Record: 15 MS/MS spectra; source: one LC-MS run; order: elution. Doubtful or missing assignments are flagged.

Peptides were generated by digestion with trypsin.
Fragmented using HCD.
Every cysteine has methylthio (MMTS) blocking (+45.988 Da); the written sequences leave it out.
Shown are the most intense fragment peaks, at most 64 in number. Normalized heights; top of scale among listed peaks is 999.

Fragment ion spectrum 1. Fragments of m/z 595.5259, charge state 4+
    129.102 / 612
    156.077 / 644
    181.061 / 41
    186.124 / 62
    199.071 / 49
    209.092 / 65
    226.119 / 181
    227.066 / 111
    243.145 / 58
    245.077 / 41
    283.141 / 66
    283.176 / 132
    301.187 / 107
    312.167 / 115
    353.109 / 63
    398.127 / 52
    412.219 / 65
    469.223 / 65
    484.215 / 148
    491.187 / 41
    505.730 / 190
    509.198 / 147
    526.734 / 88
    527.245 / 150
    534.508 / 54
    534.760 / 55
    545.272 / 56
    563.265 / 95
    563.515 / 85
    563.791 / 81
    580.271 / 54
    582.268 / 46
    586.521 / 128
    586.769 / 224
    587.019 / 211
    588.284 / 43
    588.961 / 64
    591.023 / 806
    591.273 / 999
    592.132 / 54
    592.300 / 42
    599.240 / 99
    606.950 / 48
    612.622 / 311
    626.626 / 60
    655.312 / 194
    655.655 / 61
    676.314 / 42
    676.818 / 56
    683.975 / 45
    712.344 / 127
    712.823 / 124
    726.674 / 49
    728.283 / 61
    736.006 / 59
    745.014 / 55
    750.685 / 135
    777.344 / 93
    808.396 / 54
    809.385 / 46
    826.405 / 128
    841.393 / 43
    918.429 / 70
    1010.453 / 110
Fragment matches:
156.077 y1
312.167 y3
484.215 y5
599.240 y6
728.283 y7
1010.453 y10
505.730 y10^2+
655.312 y13^2+
712.823 y14^2+
777.344 y15^2+
841.393 y16^2+
580.271 y17^3+
918.429 y18^2+
612.622 y18^3+
712.344 y21^3+
534.508 y21^4+
750.685 y22^3+
563.265 y22^4+
245.077 b2
826.405 b8
227.066 b2-18
398.127 b4-18
808.396 b8-18
809.385 b8-17
469.223 b9-18^2+
526.734 b10-18^2+
676.314 b13-18^2+
591.023 precursor-18^4+
591.273 precursor-17^4+
186.124 internal GK
243.145 internal NK
283.176 internal KPG
412.219 internal PGKE
527.245 internal PGKED
534.760 y21^4+ isotope
563.515 y22^4+ isotope
676.818 b13-18^2+ isotope
Candidate sequences: {"EDGNKPGKEDGNKPGKEDGN(deam)GVH": "95%"}
PTMs: deamidation on N20; Calculated mass: 2378.0735 Da; Share of listed intensity explained: 68%; From protein: Immunoglobulin G-binding protein A (spa, P38507)

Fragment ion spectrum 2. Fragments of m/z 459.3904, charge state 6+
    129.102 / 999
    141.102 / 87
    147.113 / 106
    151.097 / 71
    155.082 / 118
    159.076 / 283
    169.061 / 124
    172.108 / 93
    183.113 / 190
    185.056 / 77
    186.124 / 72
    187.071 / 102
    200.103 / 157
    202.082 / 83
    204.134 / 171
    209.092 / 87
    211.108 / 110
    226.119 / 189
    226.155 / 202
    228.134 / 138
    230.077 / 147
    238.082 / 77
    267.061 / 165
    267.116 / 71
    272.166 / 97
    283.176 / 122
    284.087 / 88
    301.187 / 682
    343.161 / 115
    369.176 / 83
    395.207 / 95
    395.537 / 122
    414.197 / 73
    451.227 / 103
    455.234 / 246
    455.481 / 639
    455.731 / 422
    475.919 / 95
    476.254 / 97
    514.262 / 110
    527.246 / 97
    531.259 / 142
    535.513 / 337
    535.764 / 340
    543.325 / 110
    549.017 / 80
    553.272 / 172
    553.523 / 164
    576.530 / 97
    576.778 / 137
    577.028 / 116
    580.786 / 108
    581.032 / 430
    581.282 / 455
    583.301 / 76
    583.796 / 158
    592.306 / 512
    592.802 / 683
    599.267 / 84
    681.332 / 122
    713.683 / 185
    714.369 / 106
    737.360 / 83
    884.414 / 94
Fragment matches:
147.113 y1
204.134 y2
301.187 y3
151.097 y3^2+
543.325 y5
272.166 y5^2+
592.802 y11^2+
395.537 y11^3+
514.262 y14^3+
681.332 y18^3+
713.683 y19^3+
737.360 y20^3+
228.134 b2
343.161 b3
414.197 b4
129.102 y1-18
186.124 y2-18
283.176 y3-18
884.414 y8-18
535.764 y10-17^2+
583.796 y11-18^2+
211.108 b2-17
527.246 internal PGKED
599.267 internal PKEED
Candidate sequences: {"LNDAQAPKEEDNNKPGKEDN(deam)NKPGK": "45%", "LNDAQAPKEEDNN(deam)KPGKEDNNKPGK": "20%", "LNDAQAPKEEDN(deam)NKPGKEDNNKPGK": "15%", "LNDAQ(deam)APKEEDNNKPGKEDNNKPGK": "10%"}
Same sequence; the site is what is uncertain.

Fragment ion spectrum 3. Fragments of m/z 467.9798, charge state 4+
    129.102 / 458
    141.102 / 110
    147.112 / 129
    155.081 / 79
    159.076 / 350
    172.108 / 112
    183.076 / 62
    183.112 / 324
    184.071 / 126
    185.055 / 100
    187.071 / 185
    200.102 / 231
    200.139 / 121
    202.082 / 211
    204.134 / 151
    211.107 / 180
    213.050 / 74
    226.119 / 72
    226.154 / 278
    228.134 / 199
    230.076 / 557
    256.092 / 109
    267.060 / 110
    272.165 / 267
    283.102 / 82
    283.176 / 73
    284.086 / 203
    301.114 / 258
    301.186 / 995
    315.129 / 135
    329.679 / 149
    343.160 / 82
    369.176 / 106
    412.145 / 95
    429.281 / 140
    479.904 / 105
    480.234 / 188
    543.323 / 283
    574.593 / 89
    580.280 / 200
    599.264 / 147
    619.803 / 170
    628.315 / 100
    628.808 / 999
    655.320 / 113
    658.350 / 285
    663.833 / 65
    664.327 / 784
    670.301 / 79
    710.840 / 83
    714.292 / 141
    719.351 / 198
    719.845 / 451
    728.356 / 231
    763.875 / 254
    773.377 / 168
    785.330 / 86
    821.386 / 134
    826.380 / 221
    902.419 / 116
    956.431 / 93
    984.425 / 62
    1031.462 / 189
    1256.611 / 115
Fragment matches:
147.112 y1
204.134 y2
301.186 y3
429.281 y4
543.323 y5
272.165 y5^2+
658.350 y6
329.679 y6^2+
773.377 y7
902.419 y8
1031.462 y9
580.280 y10^2+
1256.611 y11
628.808 y11^2+
664.327 y12^2+
728.356 y13^2+
763.875 y14^2+
821.386 y15^2+
228.134 b2
343.160 b3
129.102 y1-18
283.176 y3-18
619.803 y11-18^2+
655.320 y12-18^2+
719.351 y13-18^2+
719.845 y13-17^2+
211.107 b2-17
200.139 a2
155.081 internal PG
159.076 internal N(deam)A-28
172.108 internal AQ-28
187.071 internal N(deam)A
200.102 internal AQ
202.082 internal NN(deam)-28
226.154 internal PK
230.076 internal NN(deam)
301.114 internal NN(deam)A
315.129 internal N(deam)AQ
599.264 internal PKEED
714.292 internal PKEEDN(deam)
Candidate sequences: {"LNN(deam)AQAPKEEDN(deam)NKPGK": "98%"}
PTMs: deamidation on N3 and deamidation on N12; Calculated mass: 1867.8912 Da; Share of listed intensity explained: 79%

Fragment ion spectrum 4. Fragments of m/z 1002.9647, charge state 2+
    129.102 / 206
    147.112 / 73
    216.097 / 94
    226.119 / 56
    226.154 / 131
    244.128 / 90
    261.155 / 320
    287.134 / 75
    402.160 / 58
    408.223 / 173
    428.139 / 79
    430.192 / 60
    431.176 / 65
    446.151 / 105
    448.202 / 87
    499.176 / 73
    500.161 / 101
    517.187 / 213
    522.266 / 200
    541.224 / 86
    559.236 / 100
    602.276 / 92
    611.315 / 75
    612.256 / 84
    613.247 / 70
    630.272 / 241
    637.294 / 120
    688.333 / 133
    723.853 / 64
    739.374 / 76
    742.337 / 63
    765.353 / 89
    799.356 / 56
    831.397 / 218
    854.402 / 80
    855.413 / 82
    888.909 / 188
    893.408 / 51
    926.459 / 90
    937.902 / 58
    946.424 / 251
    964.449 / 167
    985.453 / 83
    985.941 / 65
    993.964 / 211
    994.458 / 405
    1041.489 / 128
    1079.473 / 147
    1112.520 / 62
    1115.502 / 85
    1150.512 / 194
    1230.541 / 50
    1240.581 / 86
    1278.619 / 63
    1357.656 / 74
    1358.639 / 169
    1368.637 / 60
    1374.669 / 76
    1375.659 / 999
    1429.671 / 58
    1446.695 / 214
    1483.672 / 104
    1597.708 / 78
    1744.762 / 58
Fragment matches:
147.112 y1
261.155 y2
408.223 y3
522.266 y4
637.294 y5
765.353 y6
893.408 y7
964.449 y8
1079.473 y9
1150.512 y10
1375.659 y12
688.333 y12^2+
1446.695 y13
723.853 y13^2+
831.397 y15^2+
888.909 y16^2+
946.424 y17^2+
431.176 b4
559.236 b5
630.272 b6
855.413 b8
926.459 b9
1041.489 b10
1112.520 b11
1240.581 b12
1368.637 b13
1483.672 b14
742.337 b14^2+
1597.708 b15
799.356 b15^2+
1744.762 b16
129.102 y1-18
244.128 y2-17
1357.656 y12-18
1358.639 y12-17
1429.671 y13-17
937.902 y17-17^2+
541.224 b5-18
612.256 b6-18
613.247 b6-17
602.276 a6
993.964 precursor-18^2+
994.458 precursor-17^2+
216.097 internal SQ
226.154 internal PK
287.134 internal SQA
402.160 internal DSQA
446.151 internal N(deam)DSQ
611.315 internal PKADAQ
Candidate sequences: {"LN(deam)DSQAPKADAQQN(deam)NFNK": "98%"}
PTMs: deamidation on N2 and deamidation on N14; Calculated mass: 2003.9185 Da; Share of listed intensity explained: 85%

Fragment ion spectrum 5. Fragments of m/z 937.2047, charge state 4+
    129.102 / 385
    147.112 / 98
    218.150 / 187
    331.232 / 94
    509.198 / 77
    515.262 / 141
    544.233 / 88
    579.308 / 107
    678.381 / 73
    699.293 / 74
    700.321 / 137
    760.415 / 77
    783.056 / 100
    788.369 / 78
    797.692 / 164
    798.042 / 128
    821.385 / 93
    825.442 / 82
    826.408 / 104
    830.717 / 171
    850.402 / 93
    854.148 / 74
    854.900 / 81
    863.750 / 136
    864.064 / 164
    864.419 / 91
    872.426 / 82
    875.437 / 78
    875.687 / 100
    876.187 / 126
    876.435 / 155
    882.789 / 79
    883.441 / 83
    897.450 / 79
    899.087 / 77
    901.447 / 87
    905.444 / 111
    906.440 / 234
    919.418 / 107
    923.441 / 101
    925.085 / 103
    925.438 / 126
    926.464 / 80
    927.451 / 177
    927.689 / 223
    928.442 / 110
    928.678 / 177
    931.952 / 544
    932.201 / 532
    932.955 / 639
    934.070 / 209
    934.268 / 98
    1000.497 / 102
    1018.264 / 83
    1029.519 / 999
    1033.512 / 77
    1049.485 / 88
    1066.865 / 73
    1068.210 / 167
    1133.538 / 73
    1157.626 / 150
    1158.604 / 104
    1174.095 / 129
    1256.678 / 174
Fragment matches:
147.112 y1
218.150 y2
331.232 y3
760.415 y7
875.437 y8
1029.519 y10
515.262 y10^2+
1157.626 y11
579.308 y11^2+
1256.678 y12
678.381 y13^2+
1174.095 y23^2+
783.056 y23^3+
882.789 y26^3+
1068.210 y31^3+
876.187 y34^4+
544.233 b5
700.321 b13^2+
1049.485 b20^2+
797.692 b23^3+
830.717 b24^3+
863.750 b25^3+
906.440 b26^3+
129.102 y1-18
932.955 precursor-17^4+
876.435 y34^4+ isotope
Candidate sequences: {"EDGNKPSKEDGNKPGKEDGN(deam)GVHVVKPGDTVNDIAK": "55%", "anything else": "45%"}

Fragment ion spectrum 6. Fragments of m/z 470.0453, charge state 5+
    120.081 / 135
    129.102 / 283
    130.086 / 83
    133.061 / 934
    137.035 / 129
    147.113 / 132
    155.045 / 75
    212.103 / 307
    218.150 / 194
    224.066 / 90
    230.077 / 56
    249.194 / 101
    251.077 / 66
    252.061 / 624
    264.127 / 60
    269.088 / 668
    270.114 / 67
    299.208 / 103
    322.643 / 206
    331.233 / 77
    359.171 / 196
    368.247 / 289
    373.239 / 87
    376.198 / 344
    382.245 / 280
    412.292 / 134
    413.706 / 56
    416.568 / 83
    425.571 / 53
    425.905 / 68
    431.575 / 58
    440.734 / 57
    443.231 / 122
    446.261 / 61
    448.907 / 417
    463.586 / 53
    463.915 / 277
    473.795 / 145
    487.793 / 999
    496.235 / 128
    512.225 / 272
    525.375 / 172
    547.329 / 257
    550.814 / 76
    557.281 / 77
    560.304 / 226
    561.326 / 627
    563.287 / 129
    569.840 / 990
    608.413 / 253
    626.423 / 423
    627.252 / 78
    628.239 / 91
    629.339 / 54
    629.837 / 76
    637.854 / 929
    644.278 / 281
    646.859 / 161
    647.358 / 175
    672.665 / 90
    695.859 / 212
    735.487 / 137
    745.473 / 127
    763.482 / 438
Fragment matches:
147.113 y1
218.150 y2
331.233 y3
446.261 y4
560.304 y5
264.127 b5^2+
496.235 b10^2+
563.287 b17^3+
672.665 b20^3+
129.102 y1-18
130.086 y1-17
Candidate sequences: {"PGKEDGNGVHVVKPGDTVNDIAK": "90%"}
PTMs: none; Calculated mass: 2345.1975 Da; Share of listed intensity explained: 10%; From protein: Immunoglobulin G-binding protein A (spa, P38507)

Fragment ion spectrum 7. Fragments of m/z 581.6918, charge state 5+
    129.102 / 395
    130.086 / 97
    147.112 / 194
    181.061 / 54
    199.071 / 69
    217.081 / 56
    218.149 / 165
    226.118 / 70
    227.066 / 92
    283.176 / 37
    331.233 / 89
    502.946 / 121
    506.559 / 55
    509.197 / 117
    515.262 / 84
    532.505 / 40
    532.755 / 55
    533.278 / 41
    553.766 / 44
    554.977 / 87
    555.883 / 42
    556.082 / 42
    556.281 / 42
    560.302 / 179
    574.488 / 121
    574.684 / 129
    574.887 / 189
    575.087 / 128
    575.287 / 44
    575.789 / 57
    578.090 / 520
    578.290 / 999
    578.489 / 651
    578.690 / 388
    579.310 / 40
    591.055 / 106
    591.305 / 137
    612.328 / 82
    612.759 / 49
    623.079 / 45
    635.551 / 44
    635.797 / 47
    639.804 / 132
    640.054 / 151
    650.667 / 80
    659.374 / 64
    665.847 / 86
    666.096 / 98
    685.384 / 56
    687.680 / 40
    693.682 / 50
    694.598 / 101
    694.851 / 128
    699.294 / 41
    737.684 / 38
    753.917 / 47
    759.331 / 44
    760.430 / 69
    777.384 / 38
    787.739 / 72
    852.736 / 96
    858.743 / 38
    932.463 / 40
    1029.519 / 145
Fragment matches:
147.112 y1
218.149 y2
331.233 y3
560.302 y5
659.374 y6
932.463 y9
1029.519 y10
515.262 y10^2+
579.310 y11^2+
554.977 y16^3+
555.883 y27^5+
699.294 b7
858.743 b25^3+
129.102 y1-18
130.086 y1-17
227.066 b2-18
612.759 b12-18^2+
217.081 a2
578.090 precursor-18^5+
578.290 precursor-17^5+
283.176 internal KPG
556.082 y27^5+ isotope
556.281 y27^5+ 2nd isotope
578.489 precursor-17^5+ isotope
578.690 precursor-17^5+ 2nd isotope
Candidate sequences: {"EDGN(deam)KPGKEDGNGIHVVKPGDTVNDIAK": "55%", "EDGNKPGKEDGN(deam)GIHVVKPGDTVNDIAK": "30%", "anything else": "15%"}
Same sequence; the site is what is uncertain.

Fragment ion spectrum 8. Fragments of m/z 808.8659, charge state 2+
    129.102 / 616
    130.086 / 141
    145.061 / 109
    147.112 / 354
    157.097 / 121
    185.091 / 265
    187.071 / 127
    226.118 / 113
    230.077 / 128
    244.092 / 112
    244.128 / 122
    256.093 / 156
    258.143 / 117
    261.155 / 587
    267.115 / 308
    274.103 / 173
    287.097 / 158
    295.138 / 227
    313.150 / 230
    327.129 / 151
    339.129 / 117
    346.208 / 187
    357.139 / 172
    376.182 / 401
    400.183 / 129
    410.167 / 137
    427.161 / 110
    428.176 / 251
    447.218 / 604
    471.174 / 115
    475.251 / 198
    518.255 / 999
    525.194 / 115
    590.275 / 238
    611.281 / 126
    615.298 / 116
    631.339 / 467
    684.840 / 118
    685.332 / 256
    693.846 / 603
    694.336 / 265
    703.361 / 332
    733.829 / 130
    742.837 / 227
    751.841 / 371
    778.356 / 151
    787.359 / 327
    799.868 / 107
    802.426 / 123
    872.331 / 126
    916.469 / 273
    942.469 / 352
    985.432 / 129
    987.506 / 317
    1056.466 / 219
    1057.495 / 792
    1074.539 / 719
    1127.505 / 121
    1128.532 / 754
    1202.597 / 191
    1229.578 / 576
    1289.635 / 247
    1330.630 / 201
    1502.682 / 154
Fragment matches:
147.112 y1
346.208 y3
475.251 y4
987.506 y9
1074.539 y10
1202.597 y11
1289.635 y12
693.846 y13^2+
129.102 y1-18
130.086 y1-17
258.143 y2-17
684.840 y13-18^2+
685.332 y13-17^2+
525.194 b5-18
799.868 precursor-18^2+
295.138 internal PSQ-18
313.150 internal PSQ
400.183 internal PSQS
428.176 internal DPSQ
Candidate sequences: {"DDPSQSNN(deam)LLGEAQK": "45%", "DDPSQSN(deam)NLLGEAQK": "40%", "anything else": "15%"}
Same sequence; the site is what is uncertain.

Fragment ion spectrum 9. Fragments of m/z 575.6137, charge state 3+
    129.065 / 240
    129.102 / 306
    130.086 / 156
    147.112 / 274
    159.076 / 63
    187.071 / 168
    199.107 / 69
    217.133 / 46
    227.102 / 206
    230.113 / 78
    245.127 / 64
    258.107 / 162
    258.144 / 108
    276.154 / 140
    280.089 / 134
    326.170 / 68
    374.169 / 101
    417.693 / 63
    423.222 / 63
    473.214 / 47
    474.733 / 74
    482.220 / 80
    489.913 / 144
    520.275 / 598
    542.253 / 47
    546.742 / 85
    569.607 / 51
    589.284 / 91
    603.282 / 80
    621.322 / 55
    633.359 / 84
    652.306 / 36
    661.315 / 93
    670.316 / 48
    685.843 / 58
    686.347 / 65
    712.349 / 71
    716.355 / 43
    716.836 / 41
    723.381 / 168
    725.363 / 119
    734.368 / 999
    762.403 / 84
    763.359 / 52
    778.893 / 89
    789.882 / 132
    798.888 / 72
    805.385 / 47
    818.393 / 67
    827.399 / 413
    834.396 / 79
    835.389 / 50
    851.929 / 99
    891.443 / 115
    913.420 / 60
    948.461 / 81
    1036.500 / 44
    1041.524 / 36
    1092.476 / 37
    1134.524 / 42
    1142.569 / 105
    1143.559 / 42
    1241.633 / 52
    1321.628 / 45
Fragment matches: -
Candidate sequences: not identified

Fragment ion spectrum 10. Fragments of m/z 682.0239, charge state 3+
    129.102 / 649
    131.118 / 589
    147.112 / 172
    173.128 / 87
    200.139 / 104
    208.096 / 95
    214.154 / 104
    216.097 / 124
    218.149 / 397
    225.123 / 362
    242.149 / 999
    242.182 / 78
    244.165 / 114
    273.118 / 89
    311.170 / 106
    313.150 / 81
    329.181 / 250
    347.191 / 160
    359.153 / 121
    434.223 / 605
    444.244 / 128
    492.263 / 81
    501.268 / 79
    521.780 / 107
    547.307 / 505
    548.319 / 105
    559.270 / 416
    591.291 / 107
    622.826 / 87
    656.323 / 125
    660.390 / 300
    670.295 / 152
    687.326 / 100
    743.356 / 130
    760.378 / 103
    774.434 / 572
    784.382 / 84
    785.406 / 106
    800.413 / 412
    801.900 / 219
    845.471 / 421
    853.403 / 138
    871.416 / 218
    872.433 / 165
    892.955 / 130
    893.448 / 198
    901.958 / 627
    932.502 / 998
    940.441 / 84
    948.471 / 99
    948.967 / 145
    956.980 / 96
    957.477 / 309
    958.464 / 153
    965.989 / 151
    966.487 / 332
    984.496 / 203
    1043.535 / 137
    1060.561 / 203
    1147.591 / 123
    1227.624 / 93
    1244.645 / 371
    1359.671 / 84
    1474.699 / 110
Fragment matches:
147.112 y1
218.149 y2
347.191 y3
434.223 y4
547.307 y5
660.390 y6
774.434 y7
845.471 y8
932.502 y9
1060.561 y10
1147.591 y11
1244.645 y12
622.826 y12^2+
1359.671 y13
1474.699 y14
801.900 y15^2+
901.958 y17^2+
965.989 y18^2+
242.149 b2
329.181 b3
800.413 b7
984.496 b9
129.102 y1-18
200.139 y2-18
1043.535 y10-17
521.780 y10-18^2+
1227.624 y12-17
892.955 y17-18^2+
893.448 y17-17^2+
956.980 y18-18^2+
957.477 y18-17^2+
225.123 b2-17
311.170 b3-18
966.487 b9-18
591.291 b11-18^2+
214.154 a2
216.097 internal QS
273.118 internal SAN
313.150 internal PSQ
359.153 internal KDD
444.244 internal SLKD
Candidate sequences: {"IQSLKDDPSQSANLLSEAK": "99%"}
PTMs: none; Calculated mass: 2043.0484 Da; Share of listed intensity explained: 77%

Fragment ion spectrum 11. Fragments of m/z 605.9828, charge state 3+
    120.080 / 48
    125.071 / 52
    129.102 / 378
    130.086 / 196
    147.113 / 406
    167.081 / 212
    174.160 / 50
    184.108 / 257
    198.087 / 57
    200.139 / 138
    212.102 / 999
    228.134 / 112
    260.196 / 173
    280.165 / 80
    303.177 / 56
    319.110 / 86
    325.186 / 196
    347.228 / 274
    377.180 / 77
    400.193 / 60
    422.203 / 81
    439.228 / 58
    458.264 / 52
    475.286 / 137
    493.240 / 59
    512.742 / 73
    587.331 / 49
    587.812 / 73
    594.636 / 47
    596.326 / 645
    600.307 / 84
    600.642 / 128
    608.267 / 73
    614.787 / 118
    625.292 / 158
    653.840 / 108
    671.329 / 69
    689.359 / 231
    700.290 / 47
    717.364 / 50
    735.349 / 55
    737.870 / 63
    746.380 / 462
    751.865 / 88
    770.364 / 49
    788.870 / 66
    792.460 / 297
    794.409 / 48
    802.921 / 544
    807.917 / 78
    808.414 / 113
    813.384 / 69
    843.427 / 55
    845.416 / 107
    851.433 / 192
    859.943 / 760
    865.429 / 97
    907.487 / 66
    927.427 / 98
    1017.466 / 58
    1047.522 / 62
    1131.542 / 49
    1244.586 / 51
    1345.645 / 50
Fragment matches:
147.113 y1
260.196 y2
347.228 y3
475.286 y4
792.460 y7
907.487 y8
596.326 y10^2+
653.840 y11^2+
689.359 y12^2+
746.380 y13^2+
802.921 y14^2+
859.943 y15^2+
212.102 b2
325.186 b3
439.228 b4
625.292 b6
512.742 b9^2+
614.787 b11^2+
671.329 b12^2+
129.102 y1-18
130.086 y1-17
458.264 y4-17
587.812 y10-17^2+
737.870 y13-17^2+
794.409 y14-17^2+
851.433 y15-17^2+
422.203 b4-17
493.240 b5-17
608.267 b6-17
770.364 b14-17^2+
184.108 a2
600.307 precursor-17^3+
200.139 internal NL-28
228.134 internal NL
400.193 internal DQR
120.080 immonium F
600.642 precursor-17^3+ isotope
Candidate sequences: {"PNLNADQRN(deam)GFIQSLK": "99%"}
PTMs: deamidation on N9; Calculated mass: 1814.9275 Da; Share of listed intensity explained: 80%; From protein: Immunoglobulin G-binding protein A (spa, P38507)

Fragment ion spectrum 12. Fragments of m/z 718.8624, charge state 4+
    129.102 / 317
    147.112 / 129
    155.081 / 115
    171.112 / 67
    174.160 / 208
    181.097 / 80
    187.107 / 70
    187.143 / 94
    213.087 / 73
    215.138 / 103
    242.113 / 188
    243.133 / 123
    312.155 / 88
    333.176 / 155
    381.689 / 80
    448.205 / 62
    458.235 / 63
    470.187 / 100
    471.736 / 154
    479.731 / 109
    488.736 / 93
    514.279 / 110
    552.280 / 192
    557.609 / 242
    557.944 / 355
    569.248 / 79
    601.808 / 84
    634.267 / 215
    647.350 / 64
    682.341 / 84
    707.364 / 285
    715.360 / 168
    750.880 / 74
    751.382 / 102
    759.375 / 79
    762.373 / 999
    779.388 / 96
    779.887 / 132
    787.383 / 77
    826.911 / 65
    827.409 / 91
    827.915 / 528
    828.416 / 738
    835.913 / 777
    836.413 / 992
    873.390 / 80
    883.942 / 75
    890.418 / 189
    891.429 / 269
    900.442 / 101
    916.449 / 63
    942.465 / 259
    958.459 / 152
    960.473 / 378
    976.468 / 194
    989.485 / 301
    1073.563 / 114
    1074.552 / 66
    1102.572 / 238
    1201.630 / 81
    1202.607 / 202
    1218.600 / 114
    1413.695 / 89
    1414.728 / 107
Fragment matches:
147.112 y1
333.176 y3
448.205 y4
634.267 y6
890.418 y8
989.485 y9
1102.572 y10
1201.630 y11
1413.695 y13
707.364 y13^2+
750.880 y14^2+
779.388 y15^2+
835.913 y16^2+
557.609 y16^3+
900.442 y17^2+
215.138 b2
647.350 b5
762.373 b6
381.689 b6^2+
960.473 b8
1073.563 b9
1202.607 b10
601.808 b10^2+
942.465 b17^2+
129.102 y1-18
873.390 y8-17
826.911 y16-18^2+
827.409 y16-17^2+
891.429 y17-18^2+
471.736 b8-18^2+
187.143 a2
213.087 internal DP
242.113 internal GSP
243.133 internal LE
312.155 internal PDV
470.187 internal P(ox)GSPD
557.944 y16^3+ isotope
751.382 y14^2+ isotope
779.887 y15^2+ isotope
836.413 y16^2+ isotope
Candidate sequences: {"TIREFDPTLEP(ox)GSPDVIVQKGEDGEK": "70%", "anything else": "30%"}

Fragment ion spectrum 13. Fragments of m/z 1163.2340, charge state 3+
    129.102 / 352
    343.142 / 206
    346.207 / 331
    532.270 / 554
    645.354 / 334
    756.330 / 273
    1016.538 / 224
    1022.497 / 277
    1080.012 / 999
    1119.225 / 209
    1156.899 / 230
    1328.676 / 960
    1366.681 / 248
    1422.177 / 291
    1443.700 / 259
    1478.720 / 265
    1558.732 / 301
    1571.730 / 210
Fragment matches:
346.207 y3
532.270 y5
645.354 y6
1016.538 y10
1328.676 y13
1443.700 y14
1558.732 y15
1119.225 y31^3+
343.142 b3
756.330 b7
1022.497 b18^2+
1080.012 b19^2+
129.102 y1-18
1156.899 precursor-18^3+
Candidate sequences: {"MPNLNADQRN(deam)GFIQSLKDDPSQSANVLGEAQK at M+1": "85%", "anything else": "15%"}
PTMs: deamidation on N10; Calculated mass: 3485.6845 Da; Share of listed intensity explained: 84%; From protein: Immunoglobulin G-binding protein A (spa, P38507)

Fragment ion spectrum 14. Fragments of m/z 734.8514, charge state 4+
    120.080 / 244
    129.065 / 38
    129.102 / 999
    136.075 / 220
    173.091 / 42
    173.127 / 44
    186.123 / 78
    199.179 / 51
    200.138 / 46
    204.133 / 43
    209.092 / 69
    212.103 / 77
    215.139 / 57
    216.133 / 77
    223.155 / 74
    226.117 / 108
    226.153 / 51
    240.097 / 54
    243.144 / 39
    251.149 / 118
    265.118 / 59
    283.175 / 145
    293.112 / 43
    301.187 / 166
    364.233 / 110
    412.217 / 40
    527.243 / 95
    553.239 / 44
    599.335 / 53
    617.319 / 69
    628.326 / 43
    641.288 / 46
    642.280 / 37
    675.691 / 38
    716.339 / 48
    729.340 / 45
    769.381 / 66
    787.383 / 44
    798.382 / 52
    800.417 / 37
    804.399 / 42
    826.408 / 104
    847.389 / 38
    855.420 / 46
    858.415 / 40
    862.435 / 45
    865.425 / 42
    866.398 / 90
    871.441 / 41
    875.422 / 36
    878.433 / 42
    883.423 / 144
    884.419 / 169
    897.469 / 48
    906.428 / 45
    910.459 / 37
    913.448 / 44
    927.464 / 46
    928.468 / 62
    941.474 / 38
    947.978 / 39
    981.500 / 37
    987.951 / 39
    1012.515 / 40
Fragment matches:
617.319 y6
878.433 y8
265.118 b2
798.382 b6
129.102 y1-18
862.435 y16-17^2+
120.080 immonium F
136.075 immonium Y
Candidate sequences: {"TYKEEFPNEGTLTAFNTNFNPNTGTK at M+1": "40%", "anything else": "60%"}

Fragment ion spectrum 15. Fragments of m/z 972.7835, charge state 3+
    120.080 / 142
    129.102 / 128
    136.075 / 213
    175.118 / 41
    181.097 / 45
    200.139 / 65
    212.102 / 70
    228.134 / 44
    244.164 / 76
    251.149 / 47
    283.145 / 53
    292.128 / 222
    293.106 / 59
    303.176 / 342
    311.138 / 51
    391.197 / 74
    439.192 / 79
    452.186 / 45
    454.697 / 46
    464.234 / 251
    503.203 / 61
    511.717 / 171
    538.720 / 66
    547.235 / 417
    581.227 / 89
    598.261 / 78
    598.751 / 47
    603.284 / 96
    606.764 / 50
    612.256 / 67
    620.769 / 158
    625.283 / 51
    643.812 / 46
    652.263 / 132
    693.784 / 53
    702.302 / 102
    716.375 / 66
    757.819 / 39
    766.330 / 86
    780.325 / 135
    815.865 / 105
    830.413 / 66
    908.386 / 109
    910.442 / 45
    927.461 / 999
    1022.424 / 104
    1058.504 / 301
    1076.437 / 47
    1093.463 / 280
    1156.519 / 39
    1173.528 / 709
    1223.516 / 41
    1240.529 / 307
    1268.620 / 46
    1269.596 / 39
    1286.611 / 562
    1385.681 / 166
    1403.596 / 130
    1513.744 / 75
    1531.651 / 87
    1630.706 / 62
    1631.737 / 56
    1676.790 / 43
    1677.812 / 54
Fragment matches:
175.118 y1
303.176 y2
603.284 y5
830.413 y7
927.461 y8
464.234 y8^2+
1058.504 y9
1173.528 y10
1286.611 y11
643.812 y11^2+
1385.681 y12
1513.744 y13
1676.790 y14
452.186 b4
581.227 b5
652.263 b6
780.325 b7
908.386 b8
454.697 b8^2+
1022.424 b9
511.717 b9^2+
1093.463 b10
547.235 b10^2+
1240.529 b11
620.769 b11^2+
1403.596 b12
702.302 b12^2+
1531.651 b13
766.330 b13^2+
1630.706 b14
815.865 b14^2+
910.442 y8-17
1269.596 y11-17
503.203 b9-17^2+
1076.437 b10-17
538.720 b10-17^2+
1223.516 b11-17
612.256 b11-17^2+
693.784 b12-17^2+
757.819 b13-17^2+
200.139 internal QV-28
212.102 internal PN
228.134 internal QV
283.145 internal FY-28
292.128 internal YQ
311.138 internal FY
391.197 internal YQV
120.080 immonium F
136.075 immonium Y
Candidate sequences: {"AQHDEAQQNAFYQVLN(deam)MPNLNADQR": "99%"}
PTMs: deamidation on N16; Calculated mass: 2915.3257 Da; Share of listed intensity explained: 89%; From protein: Immunoglobulin G-binding protein A (spa, P38507)